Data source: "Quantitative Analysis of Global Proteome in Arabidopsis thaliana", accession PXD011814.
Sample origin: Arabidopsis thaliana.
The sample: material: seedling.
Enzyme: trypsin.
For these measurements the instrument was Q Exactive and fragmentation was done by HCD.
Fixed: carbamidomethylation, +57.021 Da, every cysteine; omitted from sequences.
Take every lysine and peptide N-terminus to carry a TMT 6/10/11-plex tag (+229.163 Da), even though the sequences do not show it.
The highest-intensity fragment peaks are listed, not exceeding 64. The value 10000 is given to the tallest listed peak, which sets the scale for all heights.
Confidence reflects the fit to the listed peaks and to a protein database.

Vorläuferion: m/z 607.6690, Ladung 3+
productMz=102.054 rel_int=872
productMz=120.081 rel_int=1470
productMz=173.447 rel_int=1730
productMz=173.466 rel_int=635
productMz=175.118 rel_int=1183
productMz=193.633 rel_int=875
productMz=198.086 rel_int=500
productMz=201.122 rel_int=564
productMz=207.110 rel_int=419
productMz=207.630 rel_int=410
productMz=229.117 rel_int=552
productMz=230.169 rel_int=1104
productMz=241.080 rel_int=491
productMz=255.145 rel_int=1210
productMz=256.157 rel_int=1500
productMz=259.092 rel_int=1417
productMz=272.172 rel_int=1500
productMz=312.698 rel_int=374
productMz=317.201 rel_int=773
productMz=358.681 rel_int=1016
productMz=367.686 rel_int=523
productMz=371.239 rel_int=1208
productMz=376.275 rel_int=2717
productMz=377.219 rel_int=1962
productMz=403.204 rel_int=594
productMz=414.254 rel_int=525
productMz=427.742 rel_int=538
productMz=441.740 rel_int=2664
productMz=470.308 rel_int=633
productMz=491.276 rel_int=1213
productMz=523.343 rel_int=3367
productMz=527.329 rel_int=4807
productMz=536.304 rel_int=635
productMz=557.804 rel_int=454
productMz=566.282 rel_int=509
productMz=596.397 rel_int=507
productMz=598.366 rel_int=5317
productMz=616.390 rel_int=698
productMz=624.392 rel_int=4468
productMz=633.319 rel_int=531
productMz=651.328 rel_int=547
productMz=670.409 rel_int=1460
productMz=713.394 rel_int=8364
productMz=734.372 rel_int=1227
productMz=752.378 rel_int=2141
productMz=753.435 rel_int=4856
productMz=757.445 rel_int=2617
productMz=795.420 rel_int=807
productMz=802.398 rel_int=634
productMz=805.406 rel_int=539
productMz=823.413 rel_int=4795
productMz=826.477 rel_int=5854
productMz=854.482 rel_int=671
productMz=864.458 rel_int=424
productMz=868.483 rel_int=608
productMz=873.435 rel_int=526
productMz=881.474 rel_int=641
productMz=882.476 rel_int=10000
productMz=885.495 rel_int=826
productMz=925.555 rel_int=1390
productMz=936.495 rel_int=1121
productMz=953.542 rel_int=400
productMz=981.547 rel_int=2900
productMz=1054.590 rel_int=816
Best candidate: GYGGSTAIQSFFK
Estimated confidence: secure
Also possible: none found
Mass error: -1.2 ppm | Share of listed intensity explained: 24% | Backbone bonds with an ion: 8 of 12 | Neutral mass: 1819.985 Da
Fragment matches:
823.413  b7
523.343  y2
376.275  y1
757.445  y4
752.378  b6
120.081  imm F
670.409  y3
734.372  b6-H2O
936.495  b8
230.169  whole tag
885.495  y5
795.420  a7
868.483  y5-NH3
651.328  b5
805.406  b7-H2O
633.319  b5-H2O